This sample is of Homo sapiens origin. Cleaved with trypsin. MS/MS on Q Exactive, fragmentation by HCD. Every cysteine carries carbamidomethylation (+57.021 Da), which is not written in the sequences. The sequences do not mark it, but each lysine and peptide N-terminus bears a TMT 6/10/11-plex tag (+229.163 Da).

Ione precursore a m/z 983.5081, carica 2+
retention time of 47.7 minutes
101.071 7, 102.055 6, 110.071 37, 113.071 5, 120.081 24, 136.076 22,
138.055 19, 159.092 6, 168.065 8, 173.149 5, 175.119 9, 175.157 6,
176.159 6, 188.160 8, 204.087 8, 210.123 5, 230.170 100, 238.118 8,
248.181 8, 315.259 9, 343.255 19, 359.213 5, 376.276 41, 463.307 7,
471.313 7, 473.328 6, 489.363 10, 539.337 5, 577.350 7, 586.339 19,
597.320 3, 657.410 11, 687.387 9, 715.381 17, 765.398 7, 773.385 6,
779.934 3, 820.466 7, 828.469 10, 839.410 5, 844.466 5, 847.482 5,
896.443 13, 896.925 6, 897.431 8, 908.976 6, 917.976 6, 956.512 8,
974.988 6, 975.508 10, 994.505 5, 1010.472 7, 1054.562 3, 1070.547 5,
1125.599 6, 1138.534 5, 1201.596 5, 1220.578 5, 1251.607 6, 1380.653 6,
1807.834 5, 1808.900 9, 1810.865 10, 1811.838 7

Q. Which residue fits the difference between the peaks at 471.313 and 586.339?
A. For a gap of 115.026, the match is aspartate (D), with residue mass 115.027.

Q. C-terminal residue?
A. Methionine (M).

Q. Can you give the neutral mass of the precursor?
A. It comes to 1965.002 Da, via (m/z − 1.00728) × 2.

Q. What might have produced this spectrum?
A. LQDEIQNMKEEM, confident

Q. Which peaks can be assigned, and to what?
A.
y4: 765.398
y5: 896.443
y6: 1010.472
y7: 1138.534
y8: 1251.607
y9: 1380.653
b1: 343.255
b2: 471.313
b3: 586.339
b4: 715.381
b5: 828.469
b6: 956.512
b7: 1070.547
b8: 1201.596
b9^2: 779.934
b10^2: 844.466
b11^2: 908.976
a1: 315.259
a4: 687.387
precursor-NH3^2: 974.988
imm. Q: 101.071
imm. E: 102.055
tag ion: 230.170

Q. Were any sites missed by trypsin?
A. After K9; 1 in total.